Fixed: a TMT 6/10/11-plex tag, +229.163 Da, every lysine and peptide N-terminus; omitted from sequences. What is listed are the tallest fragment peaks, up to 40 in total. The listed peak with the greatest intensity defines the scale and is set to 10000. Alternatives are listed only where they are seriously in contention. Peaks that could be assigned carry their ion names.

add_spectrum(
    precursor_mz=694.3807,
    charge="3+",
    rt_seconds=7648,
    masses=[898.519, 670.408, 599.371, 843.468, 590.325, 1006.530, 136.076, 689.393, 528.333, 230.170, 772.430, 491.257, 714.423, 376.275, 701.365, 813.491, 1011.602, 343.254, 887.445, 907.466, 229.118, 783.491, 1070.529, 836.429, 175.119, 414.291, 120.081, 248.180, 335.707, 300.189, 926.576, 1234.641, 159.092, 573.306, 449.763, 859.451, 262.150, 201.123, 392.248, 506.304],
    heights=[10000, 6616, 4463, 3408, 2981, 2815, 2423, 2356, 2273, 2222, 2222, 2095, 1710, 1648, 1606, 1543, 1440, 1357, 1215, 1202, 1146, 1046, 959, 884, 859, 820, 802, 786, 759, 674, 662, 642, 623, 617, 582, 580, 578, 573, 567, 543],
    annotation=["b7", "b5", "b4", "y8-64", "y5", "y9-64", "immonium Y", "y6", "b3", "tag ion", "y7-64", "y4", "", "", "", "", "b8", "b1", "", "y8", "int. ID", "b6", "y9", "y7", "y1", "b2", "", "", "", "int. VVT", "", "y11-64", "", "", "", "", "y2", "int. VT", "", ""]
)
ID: LANAAIDIYAM[Oxidation]VVTQSR (prob. 99%)
Modified residues: oxidation on M11
Formula: C88[13C]4H154N23[15N]O28S
Calculated mass: 2080.1190 Da
Precursor mass error: +0.6 ppm
Intensity explained: 80%
Cleavages seen: 15 of 16
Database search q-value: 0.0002
Stretches of unproven order: T14-Q15

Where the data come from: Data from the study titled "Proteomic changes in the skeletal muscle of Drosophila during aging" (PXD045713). Material from Drosophila melanogaster was analysed. The study asks how the skeletal muscle proteome of Drosophila changes with age, as part of work on the ubiquitin-conjugating enzyme UBE2D/eff in proteostasis. Thoraces from young (1-week) and old (8-week) male w1118 flies (5 biological replicates each) were TMT-labelled, pooled and fractionated, so every run holds all samples. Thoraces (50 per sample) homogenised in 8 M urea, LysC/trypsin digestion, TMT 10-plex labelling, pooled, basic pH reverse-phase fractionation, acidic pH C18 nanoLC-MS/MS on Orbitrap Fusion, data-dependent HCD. The sample: run type: fraction series; strain: w1118; material: thorax (skeletal muscle), male; mixed conditions: age 1 week and 8 weeks; fraction: 12. Digestion of the proteins employed trypsin. The peptide ions were fragmented by HCD; the mass spectrometer was Orbitrap Fusion.